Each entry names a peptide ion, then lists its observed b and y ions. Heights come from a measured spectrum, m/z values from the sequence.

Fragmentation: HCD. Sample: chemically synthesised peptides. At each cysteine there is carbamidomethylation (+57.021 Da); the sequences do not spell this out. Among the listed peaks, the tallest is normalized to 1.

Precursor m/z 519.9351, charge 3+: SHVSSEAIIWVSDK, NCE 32
147.113/0.120 "y1"
225.098/0.151 "b2"
262.140/0.107 "y2"
314.140/0.021 "b6++"
317.663/0.043 "y5++"
324.167/0.188 "b3"
349.172/0.463 "y3"
349.659/0.060 "b7++"
374.205/0.074 "y6++"
406.201/0.036 "b8++"
411.199/0.088 "b4"
448.240/0.442 "y4"
498.231/0.051 "b5"
627.273/0.249 "b6"
634.320/0.896 "y5"
698.310/1.000 "b7"
747.404/0.615 "y6"
811.394/0.514 "b8"
860.488/0.078 "y7"
924.479/0.136 "b9"
931.525/0.019 "y8"

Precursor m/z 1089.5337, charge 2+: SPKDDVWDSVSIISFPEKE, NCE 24
185.092/0.027 "b2"
276.155/0.112 "y2"
313.187/0.114 "b3"
428.214/0.126 "b4"
502.251/0.993 "y4"
543.241/0.138 "b5"
642.309/0.401 "b6"
649.319/0.198 "y5"
736.351/0.516 "y6"
828.389/0.223 "b7"
849.435/0.283 "y7"
943.416/0.344 "b8"
951.960/0.029 "b17++"
962.519/0.071 "y8"
997.491/1.000 "y17++"
1016.007/0.269 "b18++"
1030.448/0.050 "b9"
1046.018/0.086 "y18++"
1049.551/0.311 "y9"
1129.516/0.265 "b10"
1148.620/0.039 "y10"
1216.548/0.070 "b11"
1235.652/0.319 "y11"
1329.632/0.175 "b12"
1350.679/0.194 "y12"
1442.716/0.287 "b13"
1529.748/0.065 "b14"
1536.758/0.252 "y13"
1635.826/0.057 "y14"
1676.817/0.271 "b15"
1750.853/0.047 "y15"
1865.880/0.064 "y16"

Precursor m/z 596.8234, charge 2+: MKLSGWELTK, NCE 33
147.113/0.105 "y1"
248.160/0.140 "y2"
260.143/0.348 "b2"
361.245/0.151 "y3"
373.227/0.256 "b3"
416.705/0.005 "b7++"
460.259/0.032 "b4"
490.287/0.085 "y4"
517.280/0.011 "b5"
523.771/0.004 "b9++"
531.303/0.286 "y9++"
676.366/0.044 "y5"
703.360/0.015 "b6"
733.388/0.177 "y6"
820.420/0.641 "y7"
832.402/0.031 "b7"
933.504/1.000 "y8"
945.486/0.024 "b8"
1046.534/0.018 "b9"
1061.599/0.101 "y9"